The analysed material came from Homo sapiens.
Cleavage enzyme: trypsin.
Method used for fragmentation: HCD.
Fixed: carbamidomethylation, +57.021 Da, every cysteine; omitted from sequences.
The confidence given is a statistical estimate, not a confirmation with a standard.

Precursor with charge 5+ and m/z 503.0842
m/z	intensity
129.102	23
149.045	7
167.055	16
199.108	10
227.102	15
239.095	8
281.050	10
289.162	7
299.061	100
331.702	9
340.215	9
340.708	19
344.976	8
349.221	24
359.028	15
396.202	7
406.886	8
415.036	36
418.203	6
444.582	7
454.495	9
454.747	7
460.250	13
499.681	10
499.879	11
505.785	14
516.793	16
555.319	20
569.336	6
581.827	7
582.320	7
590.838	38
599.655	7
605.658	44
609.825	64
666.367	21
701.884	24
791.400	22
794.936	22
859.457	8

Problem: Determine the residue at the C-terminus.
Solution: That is arginine (R).

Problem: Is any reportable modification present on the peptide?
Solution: Nope.

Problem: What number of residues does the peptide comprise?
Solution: 23 residues in total.

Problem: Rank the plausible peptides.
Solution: KKKNPTPESVAIGELKGTSKENR
Confidence: 99%

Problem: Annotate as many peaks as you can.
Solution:
609.825  y11^2
605.658  y17^3
590.838  b11^2
349.221  b6^2
701.884  y13^2
129.102  b2^2
791.400  y7
794.936  y15^2
666.367  y12^2
555.319  b10^2
340.708  b6-NH3^2
516.793  y9^2
227.102  int PE
505.785  b9^2
460.250  y8^2
499.879  precursor-NH3^5 iso1
199.108  int PT
499.681  precursor-NH3^5
340.215  b6-H2O^2
859.457  y16^2
406.886  y11^3
289.162  y2
581.827  b11-H2O^2
582.320  b11-NH3^2
396.202  y7^2
444.582  y12^3
418.203  y3